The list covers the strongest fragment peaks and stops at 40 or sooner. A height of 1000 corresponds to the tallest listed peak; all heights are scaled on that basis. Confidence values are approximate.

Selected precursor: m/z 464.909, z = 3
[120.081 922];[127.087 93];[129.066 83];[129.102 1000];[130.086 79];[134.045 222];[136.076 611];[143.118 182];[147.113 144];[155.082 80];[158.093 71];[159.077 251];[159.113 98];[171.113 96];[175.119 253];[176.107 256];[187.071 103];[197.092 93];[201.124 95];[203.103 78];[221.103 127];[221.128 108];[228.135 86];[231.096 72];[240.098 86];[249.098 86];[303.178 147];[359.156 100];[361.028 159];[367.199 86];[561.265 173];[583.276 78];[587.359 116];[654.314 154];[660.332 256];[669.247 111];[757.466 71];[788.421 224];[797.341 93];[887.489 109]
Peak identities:
- 120.08: immonium F
- 158.09: y(1)-NH3
- 175.12: y(1)
- 221.13: a(2)
- 303.18: y(2)
- 359.16: internal-TEQ
- 367.20: b(6)++
- 561.27: y(4)
- 660.33: y(5)
- 788.42: y(6)
- 887.49: y(7)
Call: FTEQVKVEEQR [0.99]
PTMs: none
Molecular formula: C60H97N17O21
Calculated monoisotopic mass: 1391.7045 Da
Bonds covered: 6 of 10
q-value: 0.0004
Observed mass: 1391.705 Da
Order not shown by the fragments: F1-Q4

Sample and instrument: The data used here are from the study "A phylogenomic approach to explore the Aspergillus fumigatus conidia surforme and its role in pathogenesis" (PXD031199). Sample details: material: conidial surface peptides (trypsin shaving); medium: potato dextrose agar. The proteins underwent trypsin digestion. Spectrometer: Q Exactive HF.